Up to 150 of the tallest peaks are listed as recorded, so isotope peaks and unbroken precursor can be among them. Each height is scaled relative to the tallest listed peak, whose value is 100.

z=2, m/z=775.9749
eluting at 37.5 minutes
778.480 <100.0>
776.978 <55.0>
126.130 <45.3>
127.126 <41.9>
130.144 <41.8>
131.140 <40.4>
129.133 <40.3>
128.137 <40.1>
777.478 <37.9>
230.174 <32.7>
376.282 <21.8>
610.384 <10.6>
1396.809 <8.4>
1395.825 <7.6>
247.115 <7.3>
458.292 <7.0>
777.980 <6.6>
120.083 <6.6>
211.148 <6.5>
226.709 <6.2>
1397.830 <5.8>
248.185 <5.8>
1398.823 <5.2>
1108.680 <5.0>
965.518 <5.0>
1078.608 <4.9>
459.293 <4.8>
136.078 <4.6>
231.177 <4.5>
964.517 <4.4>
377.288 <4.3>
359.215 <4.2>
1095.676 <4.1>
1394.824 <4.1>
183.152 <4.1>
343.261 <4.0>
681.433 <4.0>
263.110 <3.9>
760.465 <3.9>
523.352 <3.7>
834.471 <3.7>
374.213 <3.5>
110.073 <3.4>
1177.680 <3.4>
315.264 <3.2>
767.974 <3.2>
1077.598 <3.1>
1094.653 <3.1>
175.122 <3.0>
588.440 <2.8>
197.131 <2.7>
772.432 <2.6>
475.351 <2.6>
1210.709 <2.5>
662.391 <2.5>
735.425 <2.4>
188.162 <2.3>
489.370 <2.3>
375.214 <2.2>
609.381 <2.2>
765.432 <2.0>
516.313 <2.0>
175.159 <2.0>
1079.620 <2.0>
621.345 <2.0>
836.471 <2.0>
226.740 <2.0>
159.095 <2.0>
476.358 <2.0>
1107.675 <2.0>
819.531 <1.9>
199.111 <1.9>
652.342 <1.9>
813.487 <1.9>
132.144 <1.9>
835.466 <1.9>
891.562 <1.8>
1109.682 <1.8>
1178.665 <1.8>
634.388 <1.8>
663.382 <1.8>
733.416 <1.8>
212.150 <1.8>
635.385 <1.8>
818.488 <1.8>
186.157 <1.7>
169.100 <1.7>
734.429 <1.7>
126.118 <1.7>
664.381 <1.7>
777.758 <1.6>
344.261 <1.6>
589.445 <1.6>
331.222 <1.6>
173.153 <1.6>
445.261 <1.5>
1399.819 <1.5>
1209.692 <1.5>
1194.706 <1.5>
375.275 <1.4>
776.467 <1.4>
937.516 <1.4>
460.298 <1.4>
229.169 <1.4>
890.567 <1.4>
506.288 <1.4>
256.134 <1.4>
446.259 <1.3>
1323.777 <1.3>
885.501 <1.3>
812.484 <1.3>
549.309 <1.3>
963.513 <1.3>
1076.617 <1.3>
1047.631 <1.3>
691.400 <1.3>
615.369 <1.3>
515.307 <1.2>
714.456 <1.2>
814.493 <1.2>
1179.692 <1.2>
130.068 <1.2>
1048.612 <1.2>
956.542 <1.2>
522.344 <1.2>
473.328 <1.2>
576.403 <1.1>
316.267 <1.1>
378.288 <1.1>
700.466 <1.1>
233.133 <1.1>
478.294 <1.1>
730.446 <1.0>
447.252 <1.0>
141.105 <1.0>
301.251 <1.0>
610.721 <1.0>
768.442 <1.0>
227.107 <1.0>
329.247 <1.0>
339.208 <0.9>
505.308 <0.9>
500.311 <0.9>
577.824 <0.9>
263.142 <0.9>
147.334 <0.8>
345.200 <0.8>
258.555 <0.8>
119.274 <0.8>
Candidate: (+229.16)-LDGFATELVK(+229.16)
P(correct): 90%
Theoretical neutral mass: 1549.9121 Da
Bond coverage: 9 of 9
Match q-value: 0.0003
Identified fragments: reporter ion at 126.130, reporter ion at 127.126, reporter ion at 130.144, reporter ion at 131.140, reporter ion at 129.133, reporter ion at 128.137, tag ion at 230.174, y1 at 376.282, b2 at 458.292, imm. F at 120.083, tag ion isotope at 231.177, y1 isotope at 377.288, b1 at 343.261, b6 at 834.471, a1 at 315.264, y3 at 588.440, y2 at 475.351, b4 at 662.391, b6 2nd isotope at 836.471, reporter ion isotope at 132.144, b6 isotope at 835.466, a4 at 634.388, b5 at 733.416, b5 isotope at 734.429, reporter ion at 126.118, b1 isotope at 344.261, y3 isotope at 589.445, b7 at 963.513, b8 at 1076.617, b3 at 515.307, a8 at 1048.612, a1 isotope at 316.267, y1 2nd isotope at 378.288, y4-NH3 at 700.466

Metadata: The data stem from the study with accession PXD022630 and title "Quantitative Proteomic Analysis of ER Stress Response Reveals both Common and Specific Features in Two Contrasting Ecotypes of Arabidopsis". Sample from Arabidopsis thaliana. The protease here was trypsin. The instrument in this experiment was Q Exactive; ions were fragmented by HCD.